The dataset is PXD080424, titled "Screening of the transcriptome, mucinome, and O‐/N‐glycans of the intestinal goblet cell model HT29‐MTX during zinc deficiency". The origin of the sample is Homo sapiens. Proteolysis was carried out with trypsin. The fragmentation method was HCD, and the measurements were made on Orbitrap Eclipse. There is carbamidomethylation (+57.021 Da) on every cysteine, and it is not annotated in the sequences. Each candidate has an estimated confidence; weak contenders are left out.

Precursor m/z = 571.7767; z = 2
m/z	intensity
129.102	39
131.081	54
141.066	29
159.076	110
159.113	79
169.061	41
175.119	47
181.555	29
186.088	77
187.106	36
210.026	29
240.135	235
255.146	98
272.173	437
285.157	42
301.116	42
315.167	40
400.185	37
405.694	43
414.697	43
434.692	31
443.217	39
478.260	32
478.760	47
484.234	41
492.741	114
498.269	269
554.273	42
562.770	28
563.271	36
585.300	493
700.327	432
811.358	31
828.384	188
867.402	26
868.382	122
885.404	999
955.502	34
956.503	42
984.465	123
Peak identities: 175.119: y1 +R, 272.173: y2 +P, 498.269: y4 +PE, 585.300: y5 +S, 700.327: y6 +D, 828.384: y7 +Q, 414.697: y7²⁺, 885.404: y8 +G, 984.465: y9 +V, 492.741: y9²⁺, 159.076: b2 +AS, 315.167: b4 +VG, 255.146: y2-NH3, 811.358: y7-NH3, 405.694: y7-H2O²⁺, 867.402: y8-H2O, 868.382: y8-NH3, 434.692: y8-NH3²⁺, 484.234: y9-NH3²⁺, 141.066: b2-H2O, 240.135: b3-H2O, 131.081: a2, 562.770: precursor-H2O²⁺, 563.271: precursor-NH3²⁺, 159.113: int(SV-CO), 186.088: int(GQ), 187.106: int(SV), 285.157: int(VGQ), 301.116: int(GQD), 400.185: int(VGQD)
Peptide: ASVGQDSPEPR
Probability correct: 0.99
Chemical formula: C46H75N15O19
Precursor mass error: +2.2 ppm
Matched intensity: 92%
Backbone bonds with an ion: 8 of 10
Protein match: Plexin domain-containing protein 2 (PLXDC2, Q6UX71)
Protein positions: 80-90
Precursor neutral mass: 1141.539 Da